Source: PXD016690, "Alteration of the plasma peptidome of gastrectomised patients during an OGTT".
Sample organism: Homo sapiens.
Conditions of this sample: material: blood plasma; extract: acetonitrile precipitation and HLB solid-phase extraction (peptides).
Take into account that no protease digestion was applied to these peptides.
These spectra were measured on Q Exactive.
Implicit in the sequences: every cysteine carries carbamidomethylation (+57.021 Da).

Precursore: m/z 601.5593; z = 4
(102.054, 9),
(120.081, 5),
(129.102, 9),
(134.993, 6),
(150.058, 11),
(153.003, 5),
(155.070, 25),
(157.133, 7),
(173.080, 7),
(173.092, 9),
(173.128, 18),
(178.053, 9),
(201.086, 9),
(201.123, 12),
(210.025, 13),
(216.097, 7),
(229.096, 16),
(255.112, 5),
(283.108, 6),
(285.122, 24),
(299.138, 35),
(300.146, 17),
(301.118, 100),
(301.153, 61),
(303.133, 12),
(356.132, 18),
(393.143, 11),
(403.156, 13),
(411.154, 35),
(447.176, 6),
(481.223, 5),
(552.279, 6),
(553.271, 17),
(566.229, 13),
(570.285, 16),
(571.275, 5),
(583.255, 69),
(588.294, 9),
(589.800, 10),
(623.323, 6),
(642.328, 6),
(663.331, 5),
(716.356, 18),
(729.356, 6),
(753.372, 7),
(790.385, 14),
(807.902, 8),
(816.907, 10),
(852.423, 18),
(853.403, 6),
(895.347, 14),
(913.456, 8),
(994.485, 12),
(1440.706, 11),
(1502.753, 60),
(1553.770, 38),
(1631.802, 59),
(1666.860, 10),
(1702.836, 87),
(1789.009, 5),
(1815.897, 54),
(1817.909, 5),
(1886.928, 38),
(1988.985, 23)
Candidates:
#1 LSNTTAIAEAWARLDHKFDLM | confident, 99%
Modified residues: none | Calculated mass: 2402.2053 Da | Share of listed intensity explained: 37% | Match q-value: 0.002 | Stretches of unproven order: L1-S2, N3-T4, A12-D15, H16-L20
What each peak is: {"E immonium": 102.05, "F immonium": 120.08, "y1": 150.06, "a2": 173.13, "b2": 201.12, "b6-H2O": 570.29, "b6-NH3": 571.28, "b6": 588.29, "y10++": 623.32, "y17+++": 663.33, "y11++": 716.36, "y6": 790.39, "y13-NH3++": 807.90, "y17++": 994.49, "y12": 1502.75, "y13": 1631.80, "y14": 1702.84, "y15": 1815.90, "y16": 1886.93}